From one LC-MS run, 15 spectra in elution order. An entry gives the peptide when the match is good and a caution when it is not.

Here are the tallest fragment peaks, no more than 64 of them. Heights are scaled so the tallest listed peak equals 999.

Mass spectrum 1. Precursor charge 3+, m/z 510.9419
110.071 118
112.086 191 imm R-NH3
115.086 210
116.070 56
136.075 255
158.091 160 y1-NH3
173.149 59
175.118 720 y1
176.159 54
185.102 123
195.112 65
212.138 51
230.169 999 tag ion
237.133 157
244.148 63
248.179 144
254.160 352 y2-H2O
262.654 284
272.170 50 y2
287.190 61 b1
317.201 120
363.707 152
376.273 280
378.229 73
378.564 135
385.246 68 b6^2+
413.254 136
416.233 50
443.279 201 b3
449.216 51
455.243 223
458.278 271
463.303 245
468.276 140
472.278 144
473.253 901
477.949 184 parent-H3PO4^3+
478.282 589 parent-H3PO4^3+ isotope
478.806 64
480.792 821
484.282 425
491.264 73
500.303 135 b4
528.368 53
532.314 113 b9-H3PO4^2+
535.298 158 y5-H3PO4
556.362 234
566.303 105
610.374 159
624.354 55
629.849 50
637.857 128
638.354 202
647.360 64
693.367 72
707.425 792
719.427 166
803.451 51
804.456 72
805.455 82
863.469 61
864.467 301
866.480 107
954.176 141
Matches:
- (tmt)-GGVGLRQPS(ph)PPR isolated at M+1, 0.85
- (tmt)-SS(ph)SPRPFSK(tmt), 0.10
Another sequence also explains some of the peaks.
Calculated mass: 1528.8078 Da; Cleavages seen: 6 of 11; Source protein: MYND-type domain-containing protein (CHLRE_05g232300v5, A0A2K3DRW6); Location: 1276-1287

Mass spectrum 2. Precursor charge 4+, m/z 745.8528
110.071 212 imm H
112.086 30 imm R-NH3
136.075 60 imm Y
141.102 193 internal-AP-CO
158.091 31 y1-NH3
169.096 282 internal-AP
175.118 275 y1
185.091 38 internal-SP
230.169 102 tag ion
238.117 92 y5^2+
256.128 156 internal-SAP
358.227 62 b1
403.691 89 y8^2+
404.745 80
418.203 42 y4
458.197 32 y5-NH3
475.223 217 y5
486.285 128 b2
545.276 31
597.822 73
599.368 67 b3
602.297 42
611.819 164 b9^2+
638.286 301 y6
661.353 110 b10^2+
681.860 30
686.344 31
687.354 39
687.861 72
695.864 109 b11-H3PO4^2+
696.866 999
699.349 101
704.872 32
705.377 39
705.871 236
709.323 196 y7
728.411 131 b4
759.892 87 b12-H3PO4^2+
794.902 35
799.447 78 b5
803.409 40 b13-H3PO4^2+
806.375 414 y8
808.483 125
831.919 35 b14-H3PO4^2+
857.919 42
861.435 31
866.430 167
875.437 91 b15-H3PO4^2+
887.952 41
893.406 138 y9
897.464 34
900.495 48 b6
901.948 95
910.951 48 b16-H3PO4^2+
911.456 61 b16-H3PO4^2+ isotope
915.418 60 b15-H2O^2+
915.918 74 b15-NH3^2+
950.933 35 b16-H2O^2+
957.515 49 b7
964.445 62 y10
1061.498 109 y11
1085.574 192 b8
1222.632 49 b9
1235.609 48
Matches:
- (tmt)-QQLEATGQHVS(ph)QSGSAPASPAYGGADR isolated at M+1, 0.95
- (tmt)-QQLEATGQHVSQS(ph)GSAPASPAYGGADR isolated at M+1, 0.05
Same sequence; the site is what is uncertain.
Calculated mass: 2978.3722 Da; Cleavages seen: 19 of 26; Source protein: Flagellar associated protein (CHLRE_06g268650v5, A0A2K3DN67); Location: 253-279

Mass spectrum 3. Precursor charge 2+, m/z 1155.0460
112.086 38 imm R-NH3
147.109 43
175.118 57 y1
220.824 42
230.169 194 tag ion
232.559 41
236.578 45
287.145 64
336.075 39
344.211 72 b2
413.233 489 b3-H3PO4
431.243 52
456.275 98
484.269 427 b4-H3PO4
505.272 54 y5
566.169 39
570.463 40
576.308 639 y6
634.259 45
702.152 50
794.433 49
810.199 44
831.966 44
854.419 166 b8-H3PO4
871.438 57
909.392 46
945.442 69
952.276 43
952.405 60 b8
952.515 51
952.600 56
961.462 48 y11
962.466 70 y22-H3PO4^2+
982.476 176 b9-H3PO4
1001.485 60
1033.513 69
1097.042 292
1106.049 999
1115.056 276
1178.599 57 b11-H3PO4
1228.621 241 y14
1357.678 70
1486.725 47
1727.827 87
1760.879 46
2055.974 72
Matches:
- (tmt)-GGS(ph)APSGEQPVAGAAADATAASR isolated at M+1, 0.95
Calculated mass: 2307.0695 Da; Cleavages seen: 7 of 22; Source protein: Uncharacterized protein (CHLRE_04g216000v5, A0A2K3DTQ6); Location: 703-725

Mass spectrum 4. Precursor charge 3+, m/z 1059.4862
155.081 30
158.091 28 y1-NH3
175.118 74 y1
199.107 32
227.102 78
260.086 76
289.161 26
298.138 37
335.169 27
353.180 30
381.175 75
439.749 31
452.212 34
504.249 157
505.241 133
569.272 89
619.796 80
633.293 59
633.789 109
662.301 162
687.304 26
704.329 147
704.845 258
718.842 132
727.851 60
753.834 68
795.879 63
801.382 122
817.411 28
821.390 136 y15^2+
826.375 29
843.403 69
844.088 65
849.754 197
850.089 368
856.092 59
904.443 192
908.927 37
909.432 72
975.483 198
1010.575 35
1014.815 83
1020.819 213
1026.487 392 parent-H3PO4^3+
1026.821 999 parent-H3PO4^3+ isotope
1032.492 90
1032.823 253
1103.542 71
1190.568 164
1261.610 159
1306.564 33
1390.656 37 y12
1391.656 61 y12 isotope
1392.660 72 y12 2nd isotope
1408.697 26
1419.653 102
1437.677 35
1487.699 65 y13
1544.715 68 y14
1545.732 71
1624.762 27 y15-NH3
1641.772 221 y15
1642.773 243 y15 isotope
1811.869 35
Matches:
- (tmt)-QAEDRGEEAGDM(ox)PGPVRSESPAPQPS(ph)R isolated at M+1, 0.20
- (tmt)-QAEDRGEEAGDM(ox)PGPVRSES(ph)PAPQPSR isolated at M+1, 0.20
- (tmt)-QAEDRGEEAGDM(ox)PGPVRS(ph)ESPAPQPSR isolated at M+1, 0.05
- another sequence or form, 0.55
Same sequence; the site is what is uncertain.

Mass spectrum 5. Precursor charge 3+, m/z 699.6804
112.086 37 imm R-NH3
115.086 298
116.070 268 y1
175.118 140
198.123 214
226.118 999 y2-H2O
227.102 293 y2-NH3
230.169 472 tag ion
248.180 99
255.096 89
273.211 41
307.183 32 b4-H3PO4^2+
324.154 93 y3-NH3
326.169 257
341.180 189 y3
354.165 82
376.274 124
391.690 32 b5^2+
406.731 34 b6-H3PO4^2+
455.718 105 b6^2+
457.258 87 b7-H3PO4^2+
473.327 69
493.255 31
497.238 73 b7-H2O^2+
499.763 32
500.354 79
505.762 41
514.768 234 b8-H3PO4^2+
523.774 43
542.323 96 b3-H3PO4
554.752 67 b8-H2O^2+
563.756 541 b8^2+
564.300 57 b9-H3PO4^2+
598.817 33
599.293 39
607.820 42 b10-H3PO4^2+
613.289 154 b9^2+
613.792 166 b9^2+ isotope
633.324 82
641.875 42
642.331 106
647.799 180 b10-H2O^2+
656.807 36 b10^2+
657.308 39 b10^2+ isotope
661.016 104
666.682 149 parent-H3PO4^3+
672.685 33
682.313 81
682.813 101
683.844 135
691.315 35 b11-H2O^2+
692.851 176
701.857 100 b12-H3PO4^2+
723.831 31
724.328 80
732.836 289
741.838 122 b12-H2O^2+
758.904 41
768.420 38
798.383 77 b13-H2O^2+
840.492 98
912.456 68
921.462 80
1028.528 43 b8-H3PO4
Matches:
- (tmt)-RSS(ph)AAQTDVSSTLAAPQP isolated at M+1, 0.60
- (tmt)-RS(ph)SAAQTDVSSTLAAPQP isolated at M+1, 0.35
Same sequence; the site is what is uncertain.
Source protein: Uncharacterized protein (CHLRE_02g077401v5, A0A2K3E099); Location: 577-594

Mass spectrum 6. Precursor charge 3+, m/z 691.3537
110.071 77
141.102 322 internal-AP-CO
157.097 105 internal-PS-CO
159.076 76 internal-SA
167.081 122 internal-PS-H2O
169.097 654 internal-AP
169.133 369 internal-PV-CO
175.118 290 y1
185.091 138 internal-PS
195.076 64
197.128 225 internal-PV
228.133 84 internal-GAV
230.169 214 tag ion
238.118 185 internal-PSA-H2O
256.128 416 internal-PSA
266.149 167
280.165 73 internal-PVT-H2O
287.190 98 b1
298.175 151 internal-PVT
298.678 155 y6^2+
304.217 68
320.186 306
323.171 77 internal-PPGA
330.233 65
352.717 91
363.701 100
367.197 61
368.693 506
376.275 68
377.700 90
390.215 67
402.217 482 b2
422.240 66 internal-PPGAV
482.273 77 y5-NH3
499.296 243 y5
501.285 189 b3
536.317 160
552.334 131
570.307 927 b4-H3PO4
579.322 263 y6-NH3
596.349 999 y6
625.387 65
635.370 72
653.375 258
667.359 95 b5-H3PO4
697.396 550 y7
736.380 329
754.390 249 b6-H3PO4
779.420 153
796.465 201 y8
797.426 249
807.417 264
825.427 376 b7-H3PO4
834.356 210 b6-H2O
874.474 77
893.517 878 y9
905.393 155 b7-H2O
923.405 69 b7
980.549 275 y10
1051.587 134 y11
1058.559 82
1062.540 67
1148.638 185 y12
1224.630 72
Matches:
- (tmt)-GDVS(ph)PSAPASPVTPPGAVR isolated at M+1, 0.99
Calculated mass: 2070.0350 Da; Cleavages seen: 12 of 18; Source protein: Nephrocystin 3-like N-terminal domain-containing protein (CHLRE_10g465650v5, A0A2K3DC79); Location: 256-274

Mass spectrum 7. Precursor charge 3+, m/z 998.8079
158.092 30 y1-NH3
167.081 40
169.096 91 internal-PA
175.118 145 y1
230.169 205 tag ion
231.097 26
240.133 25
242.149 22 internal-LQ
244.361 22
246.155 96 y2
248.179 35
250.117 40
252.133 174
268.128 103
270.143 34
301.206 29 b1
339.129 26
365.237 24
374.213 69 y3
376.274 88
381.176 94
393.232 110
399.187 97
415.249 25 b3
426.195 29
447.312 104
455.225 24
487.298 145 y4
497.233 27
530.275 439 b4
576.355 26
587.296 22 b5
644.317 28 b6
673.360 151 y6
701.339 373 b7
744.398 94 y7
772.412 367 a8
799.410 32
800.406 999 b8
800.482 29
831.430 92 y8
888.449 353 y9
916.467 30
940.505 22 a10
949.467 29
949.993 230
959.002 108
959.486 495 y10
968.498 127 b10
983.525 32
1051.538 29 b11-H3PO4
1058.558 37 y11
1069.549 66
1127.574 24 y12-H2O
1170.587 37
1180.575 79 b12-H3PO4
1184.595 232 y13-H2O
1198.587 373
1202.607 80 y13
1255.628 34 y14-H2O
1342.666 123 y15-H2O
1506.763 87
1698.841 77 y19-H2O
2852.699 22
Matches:
- (tmt)-AGGN(deam)GGGVPAT(ph)EPSTASAGSVAGSAGELQAR, 0.90
Calculated mass: 2993.3930 Da; Mass error: +2.9 ppm; Cleavages seen: 19 of 30

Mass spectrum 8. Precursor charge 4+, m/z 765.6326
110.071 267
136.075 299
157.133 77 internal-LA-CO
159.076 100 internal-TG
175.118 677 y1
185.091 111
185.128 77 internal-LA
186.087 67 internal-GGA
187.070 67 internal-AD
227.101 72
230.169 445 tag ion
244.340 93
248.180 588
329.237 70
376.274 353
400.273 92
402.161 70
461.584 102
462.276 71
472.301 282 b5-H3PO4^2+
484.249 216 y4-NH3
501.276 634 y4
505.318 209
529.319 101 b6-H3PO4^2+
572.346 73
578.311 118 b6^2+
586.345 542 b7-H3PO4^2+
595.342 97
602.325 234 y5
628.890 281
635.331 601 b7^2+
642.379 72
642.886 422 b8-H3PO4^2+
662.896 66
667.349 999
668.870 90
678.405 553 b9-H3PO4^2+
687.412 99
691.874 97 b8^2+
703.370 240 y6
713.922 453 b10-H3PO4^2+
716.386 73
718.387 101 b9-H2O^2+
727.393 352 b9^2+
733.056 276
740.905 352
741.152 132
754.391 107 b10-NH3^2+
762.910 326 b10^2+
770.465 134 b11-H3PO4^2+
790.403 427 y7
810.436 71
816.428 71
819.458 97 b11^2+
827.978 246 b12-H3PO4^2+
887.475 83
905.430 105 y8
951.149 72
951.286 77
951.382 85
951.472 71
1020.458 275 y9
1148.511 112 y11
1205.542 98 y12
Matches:
- (tmt)-S(ph)SK(tmt)SLNNLAALDTGGADDSTTPTQR isolated at M+1, 0.45
- (tmt)-SSK(tmt)S(ph)LNNLAALDTGGADDSTTPTQR isolated at M+1, 0.30
- (tmt)-SS(ph)K(tmt)SLNNLAALDTGGADDSTTPTQR isolated at M+1, 0.25
Same sequence; the site is what is uncertain.
Source protein: 5'-nucleotidase (CHLRE_03g180450v5, A0A2K3DXP6); Location: 575-599

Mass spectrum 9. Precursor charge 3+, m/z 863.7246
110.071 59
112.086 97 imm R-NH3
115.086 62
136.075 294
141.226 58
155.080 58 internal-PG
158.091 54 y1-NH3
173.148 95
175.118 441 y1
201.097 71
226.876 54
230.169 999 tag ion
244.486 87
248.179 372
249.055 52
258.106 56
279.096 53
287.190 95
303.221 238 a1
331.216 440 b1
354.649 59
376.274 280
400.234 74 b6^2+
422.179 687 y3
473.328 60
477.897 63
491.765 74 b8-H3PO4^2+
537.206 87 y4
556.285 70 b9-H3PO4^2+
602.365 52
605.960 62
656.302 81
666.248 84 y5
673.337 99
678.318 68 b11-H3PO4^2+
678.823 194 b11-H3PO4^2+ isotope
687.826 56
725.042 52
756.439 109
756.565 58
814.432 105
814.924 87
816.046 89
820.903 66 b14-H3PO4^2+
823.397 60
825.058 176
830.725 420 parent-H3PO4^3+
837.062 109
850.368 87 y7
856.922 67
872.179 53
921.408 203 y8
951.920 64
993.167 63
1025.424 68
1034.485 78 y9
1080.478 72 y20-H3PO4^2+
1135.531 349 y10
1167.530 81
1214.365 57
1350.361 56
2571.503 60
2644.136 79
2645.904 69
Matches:
- (tmt)-TPGTGRNS(ph)EEDTLAALEDSC(cam)R isolated at M+1, 0.90
- (tmt)-TPGT(ph)GRNSEEDTLAALEDSC(cam)R isolated at M+1, 0.10
Same sequence; the site is what is uncertain.
Calculated mass: 2587.1424 Da; Cleavages seen: 10 of 20; Source protein: Uncharacterized protein (CHLRE_16g678808v5, A0A2K3CU23); Location: 993-1013

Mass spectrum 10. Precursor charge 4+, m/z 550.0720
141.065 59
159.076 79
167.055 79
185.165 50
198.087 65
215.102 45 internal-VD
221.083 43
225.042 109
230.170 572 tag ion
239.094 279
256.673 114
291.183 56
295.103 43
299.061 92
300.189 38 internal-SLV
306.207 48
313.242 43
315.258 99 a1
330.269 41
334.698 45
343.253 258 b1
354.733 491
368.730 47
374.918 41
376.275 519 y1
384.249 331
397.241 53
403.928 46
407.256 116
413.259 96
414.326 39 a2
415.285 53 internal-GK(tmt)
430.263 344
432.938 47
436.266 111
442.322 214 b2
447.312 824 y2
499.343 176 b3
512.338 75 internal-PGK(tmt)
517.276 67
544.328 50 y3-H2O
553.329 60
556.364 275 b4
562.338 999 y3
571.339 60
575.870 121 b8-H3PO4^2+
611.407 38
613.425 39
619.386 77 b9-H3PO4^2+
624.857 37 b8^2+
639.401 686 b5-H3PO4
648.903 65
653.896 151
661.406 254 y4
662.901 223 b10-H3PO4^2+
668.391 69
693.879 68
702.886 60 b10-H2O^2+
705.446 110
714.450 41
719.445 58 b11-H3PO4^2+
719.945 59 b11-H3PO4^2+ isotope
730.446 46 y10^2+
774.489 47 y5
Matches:
- (tmt)-LVGGT(ph)PGK(tmt)SSLVDAK(tmt) isolated at M+1, 0.99
Calculated mass: 2195.2535 Da; Cleavages seen: 11 of 14; Source protein: Trichohyalin-plectin-homology domain-containing protein (CHLRE_02g073500v5, A0A2K3DZY8); Location: 120-134

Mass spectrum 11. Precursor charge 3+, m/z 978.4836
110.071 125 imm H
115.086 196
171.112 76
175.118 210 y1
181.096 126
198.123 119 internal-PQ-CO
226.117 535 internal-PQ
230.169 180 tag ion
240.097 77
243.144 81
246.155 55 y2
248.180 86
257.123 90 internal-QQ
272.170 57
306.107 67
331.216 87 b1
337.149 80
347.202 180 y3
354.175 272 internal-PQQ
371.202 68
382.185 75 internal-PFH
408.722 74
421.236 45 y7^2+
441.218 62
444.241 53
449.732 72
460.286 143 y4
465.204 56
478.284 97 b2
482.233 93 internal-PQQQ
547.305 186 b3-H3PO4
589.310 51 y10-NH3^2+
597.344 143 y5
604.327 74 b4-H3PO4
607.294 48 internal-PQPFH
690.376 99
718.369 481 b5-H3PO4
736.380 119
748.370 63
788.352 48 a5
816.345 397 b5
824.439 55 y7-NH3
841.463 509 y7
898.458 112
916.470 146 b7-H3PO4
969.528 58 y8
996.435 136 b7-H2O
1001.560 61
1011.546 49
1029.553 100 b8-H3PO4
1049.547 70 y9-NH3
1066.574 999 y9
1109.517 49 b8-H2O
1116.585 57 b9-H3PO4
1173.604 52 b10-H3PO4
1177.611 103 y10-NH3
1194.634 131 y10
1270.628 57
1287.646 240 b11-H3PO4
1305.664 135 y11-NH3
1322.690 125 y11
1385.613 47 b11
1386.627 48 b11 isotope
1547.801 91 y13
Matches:
- (tmt)-TFS(ph)GNPTISGNPQQQPQPFHITAR isolated at M+1, 0.99
Calculated mass: 2931.4232 Da; Cleavages seen: 14 of 23; Source protein: Calcium-transporting ATPase (CHLRE_02g145100v5, A0A2K3E3U6); Location: 1117-1140

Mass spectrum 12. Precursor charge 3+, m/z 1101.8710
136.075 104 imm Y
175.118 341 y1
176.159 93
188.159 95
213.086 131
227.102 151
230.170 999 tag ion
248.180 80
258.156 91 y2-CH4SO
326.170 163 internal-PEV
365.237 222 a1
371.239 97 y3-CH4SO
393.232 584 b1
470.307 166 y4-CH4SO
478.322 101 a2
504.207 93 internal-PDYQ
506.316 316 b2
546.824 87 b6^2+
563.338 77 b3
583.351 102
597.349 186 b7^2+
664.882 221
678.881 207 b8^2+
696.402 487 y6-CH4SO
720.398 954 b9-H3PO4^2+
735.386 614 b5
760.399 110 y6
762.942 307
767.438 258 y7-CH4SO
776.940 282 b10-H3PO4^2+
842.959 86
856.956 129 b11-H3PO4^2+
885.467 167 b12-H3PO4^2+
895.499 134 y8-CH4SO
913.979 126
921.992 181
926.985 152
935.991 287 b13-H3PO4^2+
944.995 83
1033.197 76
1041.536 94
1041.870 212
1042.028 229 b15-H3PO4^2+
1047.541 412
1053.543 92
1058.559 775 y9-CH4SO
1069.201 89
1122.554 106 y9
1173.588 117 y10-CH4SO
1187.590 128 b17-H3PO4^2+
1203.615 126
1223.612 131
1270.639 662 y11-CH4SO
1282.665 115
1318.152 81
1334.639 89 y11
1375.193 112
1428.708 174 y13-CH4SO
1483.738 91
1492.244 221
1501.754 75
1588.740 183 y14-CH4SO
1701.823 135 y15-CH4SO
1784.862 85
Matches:
- (tmt)-YIGGDK(tmt)TYT(ph)IC(cam)GTPDYQAPEVIM(ox)R isolated at M+1, 0.95
Calculated mass: 3301.5806 Da; Cleavages seen: 11 of 23; Source protein: cGMP-dependent protein kinase (CPKG1, Q695H0); Location: 851-874

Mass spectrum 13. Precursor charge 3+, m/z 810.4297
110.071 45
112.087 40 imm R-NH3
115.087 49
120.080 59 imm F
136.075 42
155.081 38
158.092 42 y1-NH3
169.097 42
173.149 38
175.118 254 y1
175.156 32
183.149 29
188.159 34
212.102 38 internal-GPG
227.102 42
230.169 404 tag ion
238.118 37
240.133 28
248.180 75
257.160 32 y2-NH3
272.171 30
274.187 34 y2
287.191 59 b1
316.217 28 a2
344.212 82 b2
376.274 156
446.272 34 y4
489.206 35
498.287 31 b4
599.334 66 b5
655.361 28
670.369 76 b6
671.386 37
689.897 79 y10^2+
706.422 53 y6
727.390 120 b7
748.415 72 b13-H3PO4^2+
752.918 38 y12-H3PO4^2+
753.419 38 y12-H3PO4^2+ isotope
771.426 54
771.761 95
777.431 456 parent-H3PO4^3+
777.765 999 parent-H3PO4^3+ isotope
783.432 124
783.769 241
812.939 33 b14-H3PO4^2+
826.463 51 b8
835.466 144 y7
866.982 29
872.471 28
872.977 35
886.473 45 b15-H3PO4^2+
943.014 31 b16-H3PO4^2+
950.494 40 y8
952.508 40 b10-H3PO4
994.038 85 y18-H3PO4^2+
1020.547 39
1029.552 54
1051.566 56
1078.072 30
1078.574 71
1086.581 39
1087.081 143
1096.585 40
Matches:
- (tmt)-GGPGTAGVGS(ph)AK(tmt)DEFLTAVR isolated at M+1, 0.99
Calculated mass: 2427.2565 Da; Cleavages seen: 14 of 19; Source protein: Uncharacterized protein (CHLRE_13g562250v5, A0A2K3CZ11); Location: 1293-1312

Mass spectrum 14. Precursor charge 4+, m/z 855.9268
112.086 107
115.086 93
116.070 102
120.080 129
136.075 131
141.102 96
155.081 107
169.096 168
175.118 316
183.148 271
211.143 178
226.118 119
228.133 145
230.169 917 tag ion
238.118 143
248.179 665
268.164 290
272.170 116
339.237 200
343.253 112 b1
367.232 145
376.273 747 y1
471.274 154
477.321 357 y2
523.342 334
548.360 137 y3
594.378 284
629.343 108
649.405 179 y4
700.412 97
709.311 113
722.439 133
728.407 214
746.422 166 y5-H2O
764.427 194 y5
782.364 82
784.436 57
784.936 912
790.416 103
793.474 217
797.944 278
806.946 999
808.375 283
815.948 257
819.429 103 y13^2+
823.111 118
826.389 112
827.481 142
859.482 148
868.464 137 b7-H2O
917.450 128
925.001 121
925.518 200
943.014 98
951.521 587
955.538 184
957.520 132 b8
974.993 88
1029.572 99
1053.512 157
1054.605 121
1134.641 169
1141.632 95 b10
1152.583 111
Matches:
- (tmt)-IAQATDGALAS(ph)GAMGTGVLPASM(ox)MQDTATK(tmt) isolated at M+1, 0.30
- (tmt)-IAQATDGALASGAMGTGVLPAS(ph)M(ox)MQDTATK(tmt) isolated at M+1, 0.15
- (tmt)-IAQATDGALASGAMGT(ph)GVLPASMM(ox)QDTATK(tmt) isolated at M+1, 0.15
- (tmt)-IAQATDGALASGAMGT(ph)GVLPASM(ox)MQDTATK(tmt) isolated at M+1, 0.15
- another sequence or form, 0.25
Same sequence; the site is what is uncertain.

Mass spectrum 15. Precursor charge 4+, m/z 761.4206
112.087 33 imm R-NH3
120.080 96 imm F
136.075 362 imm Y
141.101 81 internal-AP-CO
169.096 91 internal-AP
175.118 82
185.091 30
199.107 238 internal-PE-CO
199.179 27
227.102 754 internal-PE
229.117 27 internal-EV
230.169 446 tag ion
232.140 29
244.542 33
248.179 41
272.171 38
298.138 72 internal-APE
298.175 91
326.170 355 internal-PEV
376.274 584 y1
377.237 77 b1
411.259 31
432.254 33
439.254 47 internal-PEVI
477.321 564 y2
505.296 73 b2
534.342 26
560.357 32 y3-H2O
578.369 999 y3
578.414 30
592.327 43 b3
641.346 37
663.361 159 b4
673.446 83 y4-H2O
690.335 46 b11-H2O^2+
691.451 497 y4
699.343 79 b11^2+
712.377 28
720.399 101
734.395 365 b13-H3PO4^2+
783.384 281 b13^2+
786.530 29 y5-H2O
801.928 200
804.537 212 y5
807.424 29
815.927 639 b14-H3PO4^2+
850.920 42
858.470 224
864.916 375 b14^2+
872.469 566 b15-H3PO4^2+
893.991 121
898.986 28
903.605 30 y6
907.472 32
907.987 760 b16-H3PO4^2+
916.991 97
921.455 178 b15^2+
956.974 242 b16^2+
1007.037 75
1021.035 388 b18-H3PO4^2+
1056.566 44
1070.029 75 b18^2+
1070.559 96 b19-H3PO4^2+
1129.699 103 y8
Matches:
- (tmt)-FQSAPGSRVGT(ph)PAYLAPEVILTTK(tmt) isolated at M+1, 0.75
- (tmt)-FQSAPGS(ph)RVGTPAYLAPEVILTTK(tmt) isolated at M+1, 0.20
Same sequence; the site is what is uncertain.
Source protein: Sulfur stress regulator (Sac3, Q9ZSM9); Location: 171-194

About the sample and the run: Sample from Chlamydomonas reinhardtii. Sample details: method: TMT 6-plex, Q Exactive Plus. The proteins underwent trypsin digestion. Fragmentation = HCD.